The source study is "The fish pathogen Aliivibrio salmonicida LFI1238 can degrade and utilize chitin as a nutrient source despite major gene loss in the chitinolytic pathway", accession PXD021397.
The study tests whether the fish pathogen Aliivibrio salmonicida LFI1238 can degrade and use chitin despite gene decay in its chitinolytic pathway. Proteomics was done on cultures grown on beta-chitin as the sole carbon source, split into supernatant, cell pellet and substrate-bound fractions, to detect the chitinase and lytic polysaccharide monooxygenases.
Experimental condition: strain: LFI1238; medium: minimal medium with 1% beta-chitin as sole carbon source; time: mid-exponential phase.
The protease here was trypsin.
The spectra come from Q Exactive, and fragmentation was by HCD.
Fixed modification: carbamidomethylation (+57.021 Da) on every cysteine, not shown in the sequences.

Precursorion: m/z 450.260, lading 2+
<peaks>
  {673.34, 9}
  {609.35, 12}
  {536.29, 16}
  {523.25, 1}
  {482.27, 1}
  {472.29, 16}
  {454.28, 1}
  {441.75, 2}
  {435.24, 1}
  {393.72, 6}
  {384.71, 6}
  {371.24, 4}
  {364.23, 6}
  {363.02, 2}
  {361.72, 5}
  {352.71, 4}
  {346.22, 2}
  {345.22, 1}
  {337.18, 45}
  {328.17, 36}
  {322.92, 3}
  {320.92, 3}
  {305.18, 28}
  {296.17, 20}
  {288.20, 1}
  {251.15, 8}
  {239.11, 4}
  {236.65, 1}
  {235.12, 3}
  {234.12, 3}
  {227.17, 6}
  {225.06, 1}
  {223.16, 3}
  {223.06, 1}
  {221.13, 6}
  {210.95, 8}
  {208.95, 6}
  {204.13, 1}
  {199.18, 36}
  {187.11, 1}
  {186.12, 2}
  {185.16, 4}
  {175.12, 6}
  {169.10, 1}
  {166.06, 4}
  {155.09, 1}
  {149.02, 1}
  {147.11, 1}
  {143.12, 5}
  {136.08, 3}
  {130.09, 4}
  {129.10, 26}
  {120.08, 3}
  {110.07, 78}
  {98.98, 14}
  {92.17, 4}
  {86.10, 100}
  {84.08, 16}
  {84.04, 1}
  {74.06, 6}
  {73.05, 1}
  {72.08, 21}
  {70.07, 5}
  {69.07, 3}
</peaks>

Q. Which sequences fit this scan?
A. ILHTM[Oxidation]IR
Probability correct: 99%

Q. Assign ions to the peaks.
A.
- imm. T, 74.06
- imm. L/I, 86.10
- imm. H, 110.07
- y1, 175.12
- a2, 199.18
- int(LH-CO), 223.16
- b2, 227.17
- int(HT), 239.11
- int(LH), 251.15
- y2, 288.20
- y5-CH4SO++, 305.18
- y5-H2O++, 328.17
- y5++, 337.18
- b3-H2O, 346.22
- y6-CH4SO++, 361.72
- b3, 364.23
- y3-CH4SO, 371.24
- y6-H2O++, 384.71
- y6++, 393.72
- y3, 435.24
- y4-CH4SO, 472.29
- y4, 536.29
- y5-CH4SO, 609.35
- y5, 673.34